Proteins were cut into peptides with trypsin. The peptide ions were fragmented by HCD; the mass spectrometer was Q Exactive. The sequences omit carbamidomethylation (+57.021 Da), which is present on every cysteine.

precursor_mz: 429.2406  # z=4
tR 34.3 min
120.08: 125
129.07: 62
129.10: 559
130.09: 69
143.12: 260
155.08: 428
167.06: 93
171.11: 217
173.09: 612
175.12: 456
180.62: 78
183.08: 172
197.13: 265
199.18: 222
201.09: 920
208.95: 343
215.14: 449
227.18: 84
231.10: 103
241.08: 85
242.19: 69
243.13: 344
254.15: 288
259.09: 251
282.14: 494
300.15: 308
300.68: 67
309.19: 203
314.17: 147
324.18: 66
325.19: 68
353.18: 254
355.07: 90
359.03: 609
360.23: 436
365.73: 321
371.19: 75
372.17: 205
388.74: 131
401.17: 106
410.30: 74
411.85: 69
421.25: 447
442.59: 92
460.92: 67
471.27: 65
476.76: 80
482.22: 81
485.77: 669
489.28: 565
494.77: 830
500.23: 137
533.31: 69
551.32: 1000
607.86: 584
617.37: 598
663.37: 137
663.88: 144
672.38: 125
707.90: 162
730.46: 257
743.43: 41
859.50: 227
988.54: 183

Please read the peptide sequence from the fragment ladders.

Precursor m/z = 429.2406, charge = 4+, neutral mass = 1712.933 Da.

With water plus a proton (19.018) as the starting point, the y ladder from the C-terminus reads:
y1 175.12: +156.10 = R
y3 360.23: +185.11 = a gap consistent with G + K
y4 489.28: +129.05 = E
y5 617.37: +128.09 = K
y6 730.46: +113.09 = L/I
y7 859.50: +129.04 = E
y8 988.54: +129.04 = E
Whole peptide (MH+) minus the last y ion: 725.40 = unidentified residues

b series, read from the N-terminus, starting from a proton (1.007):
b2 201.09: +200.08 = a gap consistent with A + E
b3 300.15: +99.06 = V
b4 371.19: +71.04 = A
b5 500.23: +129.04 = E

b 500.23 plus y 988.54 differs from the neutral mass plus two protons by 226.18 = possibly L/I + L/I

So far the sequence reads [200.08]VAE[226.18]EELKE[185.11]R, with masses in place of the unread parts. L stands for leucine or isoleucine, which have the same mass.

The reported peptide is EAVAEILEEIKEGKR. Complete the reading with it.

- EA: calculated 200.080, observed 200.08
- IL: calculated 226.168, observed 226.18
- GK: calculated 185.116, observed 185.11
Calculated mass 1712.931 Da; observed 1712.933 Da.

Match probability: 0.99
Annotated peaks:
mz,ion
175.12,y1+ +R
360.23,y3+ +GK
180.62,y3++
489.28,y4+ +E
617.37,y5+ +K
309.19,y5++
730.46,y6+ +I
365.73,y6++
859.50,y7+ +E
988.54,y8+ +E
494.77,y8++
551.32,y9++ +L
607.86,y10++ +I
672.38,y11++ +E
707.90,y12++ +A
201.09,b2+ +EA
300.15,b3+ +V
371.19,b4+ +A
500.23,b5+ +E
471.27,y4-H2O+
300.68,y5-NH3++
421.25,y7-H2O++
485.77,y8-H2O++
663.37,y11-H2O++
183.08,b2-H2O+
282.14,b3-H2O+
353.18,b4-H2O+
482.22,b5-H2O+
173.09,a2+
143.12,AV-CO internal
171.11,AV internal
199.18,IL-CO internal
215.14,EI-CO internal
227.18,IL internal
231.10,EE-CO internal
241.08,EE-H2O internal
242.19,IK internal
243.13,EI internal
259.09,EE internal
314.17,AEI internal
372.17,LEE internal
663.88,y11-H2O++ 13C